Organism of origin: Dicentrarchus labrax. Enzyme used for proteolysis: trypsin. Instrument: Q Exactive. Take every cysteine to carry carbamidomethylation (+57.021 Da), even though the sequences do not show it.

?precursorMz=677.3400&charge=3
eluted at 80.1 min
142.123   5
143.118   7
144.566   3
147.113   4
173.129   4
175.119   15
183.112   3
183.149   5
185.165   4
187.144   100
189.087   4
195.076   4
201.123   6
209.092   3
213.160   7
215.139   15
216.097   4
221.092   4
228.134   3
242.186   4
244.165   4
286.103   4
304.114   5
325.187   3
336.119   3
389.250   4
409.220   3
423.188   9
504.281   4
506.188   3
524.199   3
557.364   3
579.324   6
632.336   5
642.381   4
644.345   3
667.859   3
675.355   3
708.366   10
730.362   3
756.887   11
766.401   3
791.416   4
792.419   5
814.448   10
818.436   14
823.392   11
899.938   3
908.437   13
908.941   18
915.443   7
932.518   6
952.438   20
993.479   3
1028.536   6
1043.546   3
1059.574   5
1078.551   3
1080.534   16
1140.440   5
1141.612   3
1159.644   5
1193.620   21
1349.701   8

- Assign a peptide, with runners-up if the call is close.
  TISTDYGVLKEDEGIAYR (confidence 0.99)

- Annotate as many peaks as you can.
  y1 at 175.119, y3 at 409.220, y5 at 579.324, y6 at 708.366, y7 at 823.392, y8 at 952.438, y9 at 1080.534, y10 at 1193.620, y12 at 1349.701, y12^2 at 675.355, y13^2 at 756.887, y16^2 at 908.437, b2 at 215.139, y16-17^2 at 899.938, a2 at 187.144, internal-IS-28 at 173.129, internal-IS-18 at 183.112, internal-VL-28 at 185.165, internal-ST at 189.087, internal-IS at 201.123, internal-VL at 213.160, internal-YG at 221.092, internal-LK at 242.186, internal-STD-18 at 286.103, internal-STD at 304.114, internal-DYG at 336.119, y16^2 isotope at 908.941
Likely also present: GNKEPNPMVQLSVQDITR, charge 3, m/z 676.02; its peaks: y3 at 389.250, y5 at 632.336, y7 at 818.436, y9 at 1059.574